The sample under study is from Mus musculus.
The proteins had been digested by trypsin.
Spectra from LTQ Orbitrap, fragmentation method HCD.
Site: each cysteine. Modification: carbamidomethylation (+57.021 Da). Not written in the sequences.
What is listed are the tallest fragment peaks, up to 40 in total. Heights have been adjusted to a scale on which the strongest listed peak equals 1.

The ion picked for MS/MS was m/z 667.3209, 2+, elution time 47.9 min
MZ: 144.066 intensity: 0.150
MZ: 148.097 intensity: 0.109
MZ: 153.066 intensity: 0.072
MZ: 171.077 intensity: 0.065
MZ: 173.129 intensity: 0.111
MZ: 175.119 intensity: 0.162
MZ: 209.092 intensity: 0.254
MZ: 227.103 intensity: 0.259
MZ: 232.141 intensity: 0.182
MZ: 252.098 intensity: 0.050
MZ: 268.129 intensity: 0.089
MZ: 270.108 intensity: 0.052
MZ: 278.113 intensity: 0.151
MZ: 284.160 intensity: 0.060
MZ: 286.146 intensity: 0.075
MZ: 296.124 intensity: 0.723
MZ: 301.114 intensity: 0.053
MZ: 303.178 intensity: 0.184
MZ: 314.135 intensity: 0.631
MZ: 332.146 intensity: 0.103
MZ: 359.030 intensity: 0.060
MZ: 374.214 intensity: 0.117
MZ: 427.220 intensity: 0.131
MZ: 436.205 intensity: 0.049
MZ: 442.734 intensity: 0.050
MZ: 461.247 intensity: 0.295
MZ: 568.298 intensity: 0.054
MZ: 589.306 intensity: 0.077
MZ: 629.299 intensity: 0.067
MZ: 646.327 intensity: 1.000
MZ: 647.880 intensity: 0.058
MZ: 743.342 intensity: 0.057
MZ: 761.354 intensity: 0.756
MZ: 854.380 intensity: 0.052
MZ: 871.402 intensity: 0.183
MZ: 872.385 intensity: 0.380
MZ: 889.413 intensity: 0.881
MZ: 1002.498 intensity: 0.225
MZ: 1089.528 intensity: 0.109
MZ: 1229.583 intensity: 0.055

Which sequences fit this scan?
(ac)-TTSLQDGQSAAGR (confidence 99%)

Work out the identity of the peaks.
646.327 (y(7)), 889.413 (y(9)), 761.354 (y(8)), 314.135 (b(3)-H2O), 872.385 (y(9)-NH3), 461.247 (y(5)), 227.103 (b(2)-H2O), 1002.498 (y(10)), 303.178 (y(3)), 871.402 (y(9)-H2O), 232.141 (y(2)), 175.119 (y(1)), 144.066 (b(1)), 427.220 (b(4)-H2O), 374.214 (y(4)), 1089.528 (y(11)), 332.146 (b(3)), 589.306 (y(6)), 629.299 (y(7)-NH3), 743.342 (y(8)-H2O), 301.114 (internal QDG), 436.205 (y(9)-H2O(2+))

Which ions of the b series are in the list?
b1 and b3.